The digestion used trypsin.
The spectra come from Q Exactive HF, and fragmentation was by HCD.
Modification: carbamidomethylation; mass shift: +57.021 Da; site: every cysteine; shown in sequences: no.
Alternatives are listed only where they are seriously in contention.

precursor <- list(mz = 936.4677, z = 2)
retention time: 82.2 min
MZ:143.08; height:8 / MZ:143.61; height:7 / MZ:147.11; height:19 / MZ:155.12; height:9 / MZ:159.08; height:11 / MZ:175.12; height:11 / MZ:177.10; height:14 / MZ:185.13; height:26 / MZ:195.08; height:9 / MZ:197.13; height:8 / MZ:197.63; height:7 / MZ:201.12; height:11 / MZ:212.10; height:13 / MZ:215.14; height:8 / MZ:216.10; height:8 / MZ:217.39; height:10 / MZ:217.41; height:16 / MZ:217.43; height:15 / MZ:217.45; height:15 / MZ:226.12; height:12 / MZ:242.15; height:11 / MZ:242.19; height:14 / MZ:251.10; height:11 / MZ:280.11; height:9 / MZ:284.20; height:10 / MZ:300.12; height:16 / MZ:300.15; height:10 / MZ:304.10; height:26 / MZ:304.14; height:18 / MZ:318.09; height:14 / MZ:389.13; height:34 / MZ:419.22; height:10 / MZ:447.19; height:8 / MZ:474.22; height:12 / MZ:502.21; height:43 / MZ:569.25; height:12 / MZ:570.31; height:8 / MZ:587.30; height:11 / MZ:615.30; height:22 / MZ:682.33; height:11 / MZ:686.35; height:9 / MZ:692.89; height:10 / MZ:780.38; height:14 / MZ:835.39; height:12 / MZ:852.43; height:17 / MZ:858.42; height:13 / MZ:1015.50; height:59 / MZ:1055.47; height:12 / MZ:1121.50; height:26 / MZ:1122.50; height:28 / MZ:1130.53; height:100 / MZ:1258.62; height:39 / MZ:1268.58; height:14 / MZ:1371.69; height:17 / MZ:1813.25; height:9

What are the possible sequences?
SDDALLKNYGLLSCFR
How sure: very high, 99%
Lower-ranked matches: none close

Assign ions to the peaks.
175.12 y1, 284.20 int GLL, 300.15 int DAL, 318.09 b3, 389.13 b4, 474.22 a5, 502.21 b5, 569.25 y4, 587.30 b11-NH3++, 615.30 b6, 682.33 y5, 852.43 y7, 1015.50 y8